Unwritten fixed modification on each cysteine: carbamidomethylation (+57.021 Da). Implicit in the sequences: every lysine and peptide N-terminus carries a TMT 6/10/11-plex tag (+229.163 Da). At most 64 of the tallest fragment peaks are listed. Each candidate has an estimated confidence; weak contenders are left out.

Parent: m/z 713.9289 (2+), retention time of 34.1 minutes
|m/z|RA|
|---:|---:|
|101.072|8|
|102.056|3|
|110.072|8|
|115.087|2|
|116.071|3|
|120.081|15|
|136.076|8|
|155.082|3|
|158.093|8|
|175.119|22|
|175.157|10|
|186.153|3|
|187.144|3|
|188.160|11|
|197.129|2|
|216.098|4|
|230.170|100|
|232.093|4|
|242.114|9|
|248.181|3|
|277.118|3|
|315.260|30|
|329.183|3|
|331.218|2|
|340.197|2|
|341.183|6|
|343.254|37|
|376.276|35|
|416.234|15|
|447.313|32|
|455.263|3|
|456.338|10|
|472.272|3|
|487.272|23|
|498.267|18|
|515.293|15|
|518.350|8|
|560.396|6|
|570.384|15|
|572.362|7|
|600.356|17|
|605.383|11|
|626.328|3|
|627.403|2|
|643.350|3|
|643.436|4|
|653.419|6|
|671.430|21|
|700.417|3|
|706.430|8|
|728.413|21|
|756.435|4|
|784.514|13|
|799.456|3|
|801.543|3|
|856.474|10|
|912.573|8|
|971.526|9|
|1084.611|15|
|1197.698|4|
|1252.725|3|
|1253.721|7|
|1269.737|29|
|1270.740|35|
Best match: LINTLQPGSVR
Confidence: 0.99
Mods: only the fixed ones; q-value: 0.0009; From protein: Calponin (cnn1b, A0A0R4IGU0); Taxon: Danio rerio; Precursor neutral mass: 1425.843 Da; Specificity: one end was not made by the enzyme; Order not shown by the fragments: P7-V10
Fragment ions: 175.119 y1, 515.293 y5, 643.350 y6, 756.435 y7, 971.526 y9, 1084.611 y10, 343.254 b1, 456.338 b2, 570.384 b3, 671.430 b4, 784.514 b5, 912.573 b6, 158.093 y1-17, 498.267 y5-17, 626.328 y6-17, 653.419 b4-18, 315.260 a1, 643.436 a4, 242.114 internal PGS, 329.183 internal INT, 341.183 internal PGSV, 101.072 imm(Q), 230.170 intact tag

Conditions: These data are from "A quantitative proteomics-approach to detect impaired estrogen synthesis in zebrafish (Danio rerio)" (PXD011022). Taxonomy: Danio rerio. Conditions of this sample: material: testis; time: 21 days exposure. Digestion: trypsin. Instrument of acquisition: Q Exactive.